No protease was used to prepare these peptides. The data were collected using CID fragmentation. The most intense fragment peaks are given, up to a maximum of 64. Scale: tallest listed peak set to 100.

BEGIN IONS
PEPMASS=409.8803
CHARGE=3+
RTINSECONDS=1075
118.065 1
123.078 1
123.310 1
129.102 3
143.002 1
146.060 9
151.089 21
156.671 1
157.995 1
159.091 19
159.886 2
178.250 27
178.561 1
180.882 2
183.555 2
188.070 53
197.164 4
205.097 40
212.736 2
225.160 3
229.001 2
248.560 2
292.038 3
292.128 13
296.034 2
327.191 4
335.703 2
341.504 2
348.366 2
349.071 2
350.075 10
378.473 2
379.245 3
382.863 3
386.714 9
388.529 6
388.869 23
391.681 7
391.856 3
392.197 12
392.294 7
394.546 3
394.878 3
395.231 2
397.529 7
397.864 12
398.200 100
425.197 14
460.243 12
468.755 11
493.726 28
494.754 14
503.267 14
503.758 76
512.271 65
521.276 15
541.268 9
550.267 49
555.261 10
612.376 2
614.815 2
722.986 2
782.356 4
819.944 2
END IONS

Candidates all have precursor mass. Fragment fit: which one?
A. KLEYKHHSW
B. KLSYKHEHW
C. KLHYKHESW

Best fit: C

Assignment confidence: high, 99%
Peaks accounted for:
  205.097 y1
  292.128 y2
  425.197 y6^2
  493.726 y7^2
  550.267 y8^2
  379.245 b3
  335.703 b5^2
  468.755 b7^2
  512.271 b8^2
  541.268 y8-H2O^2
  225.160 b2-NH3
  327.191 b5-NH3^2
  395.231 b6-H2O^2
  460.243 b7-NH3^2
  503.267 b8-H2O^2
  503.758 b8-NH3^2
  159.091 immonium W